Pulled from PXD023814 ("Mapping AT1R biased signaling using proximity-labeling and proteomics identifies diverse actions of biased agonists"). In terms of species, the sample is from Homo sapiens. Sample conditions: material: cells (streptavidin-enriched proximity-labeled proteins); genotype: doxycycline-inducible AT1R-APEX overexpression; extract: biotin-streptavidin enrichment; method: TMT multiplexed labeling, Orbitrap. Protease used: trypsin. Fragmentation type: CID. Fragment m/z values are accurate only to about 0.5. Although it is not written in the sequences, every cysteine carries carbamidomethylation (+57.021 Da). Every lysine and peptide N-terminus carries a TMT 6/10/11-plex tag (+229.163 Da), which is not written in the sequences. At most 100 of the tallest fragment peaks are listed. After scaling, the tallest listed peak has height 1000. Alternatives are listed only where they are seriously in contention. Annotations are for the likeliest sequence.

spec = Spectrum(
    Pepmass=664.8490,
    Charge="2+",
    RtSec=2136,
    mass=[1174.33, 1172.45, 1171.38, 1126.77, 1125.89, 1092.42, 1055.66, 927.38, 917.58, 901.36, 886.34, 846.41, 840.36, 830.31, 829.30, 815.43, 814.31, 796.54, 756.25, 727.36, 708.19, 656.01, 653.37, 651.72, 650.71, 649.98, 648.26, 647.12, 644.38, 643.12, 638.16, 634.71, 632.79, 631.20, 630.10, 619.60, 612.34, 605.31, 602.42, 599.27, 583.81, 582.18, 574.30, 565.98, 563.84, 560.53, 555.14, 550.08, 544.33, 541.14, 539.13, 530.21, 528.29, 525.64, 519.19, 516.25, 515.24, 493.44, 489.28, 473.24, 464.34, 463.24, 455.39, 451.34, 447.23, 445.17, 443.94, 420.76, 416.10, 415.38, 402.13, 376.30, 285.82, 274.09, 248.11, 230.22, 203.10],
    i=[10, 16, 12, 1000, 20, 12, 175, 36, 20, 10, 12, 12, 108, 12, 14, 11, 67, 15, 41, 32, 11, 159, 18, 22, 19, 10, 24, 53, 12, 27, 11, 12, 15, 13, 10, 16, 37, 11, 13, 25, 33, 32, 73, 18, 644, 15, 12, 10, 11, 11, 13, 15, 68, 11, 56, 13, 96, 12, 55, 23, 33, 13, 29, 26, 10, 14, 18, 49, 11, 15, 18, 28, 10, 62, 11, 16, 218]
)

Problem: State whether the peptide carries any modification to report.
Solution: None.

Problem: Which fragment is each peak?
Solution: 1126.77 b9, 203.10 y2, 1055.66 b8, 656.01 precursor-18^2+, 840.36 b6, 515.24 b3, 814.31 y8, 274.09 y3, 489.28 y5, 612.34 b4, 727.36 b5, 516.25 b3 13C, 815.43 y8 13C

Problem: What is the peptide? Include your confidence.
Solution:
* GDIPDLSQAPS, 0.99